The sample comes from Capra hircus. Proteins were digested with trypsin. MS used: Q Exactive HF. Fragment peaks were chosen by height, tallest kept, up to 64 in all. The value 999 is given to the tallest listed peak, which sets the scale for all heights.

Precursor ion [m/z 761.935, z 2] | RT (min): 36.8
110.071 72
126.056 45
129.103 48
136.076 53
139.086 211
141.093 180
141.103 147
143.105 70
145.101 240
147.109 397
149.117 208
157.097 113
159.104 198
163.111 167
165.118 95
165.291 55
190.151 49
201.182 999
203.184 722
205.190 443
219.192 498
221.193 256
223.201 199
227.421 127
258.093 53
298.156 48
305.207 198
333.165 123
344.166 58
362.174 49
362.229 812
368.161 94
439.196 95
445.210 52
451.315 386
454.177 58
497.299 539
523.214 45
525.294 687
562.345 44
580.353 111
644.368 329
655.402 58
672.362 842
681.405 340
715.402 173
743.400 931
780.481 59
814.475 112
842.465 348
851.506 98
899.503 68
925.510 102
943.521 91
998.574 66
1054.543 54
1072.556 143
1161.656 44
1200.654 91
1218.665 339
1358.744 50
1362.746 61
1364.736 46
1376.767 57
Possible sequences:
1. [iTRAQ8plex]-GYFAVTEK[iTRAQ8plex] (prob. 99%)
Mods: an iTRAQ 8-plex tag on the N-terminus and an iTRAQ 8-plex tag on K8
Formula: C57[13C]14H111N15[15N]2O19
Bonds covered: 7 of 7
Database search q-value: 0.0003
Precursor neutral mass: 1521.855 Da
Fragment assignments:
743.40: b4
672.36: b3
362.23: b1
525.29: b2
497.30: a2
451.32: y1
842.47: b5
681.41: y3
644.37: a3
715.40: a4
1072.56: b7
814.48: a5
580.35: y2
925.51: b6-H2O
851.51: y5
943.52: b6
998.57: y6
780.48: y4
1054.54: b7-H2O
136.08: immonium Y
562.35: y2-H2O
1161.66: y7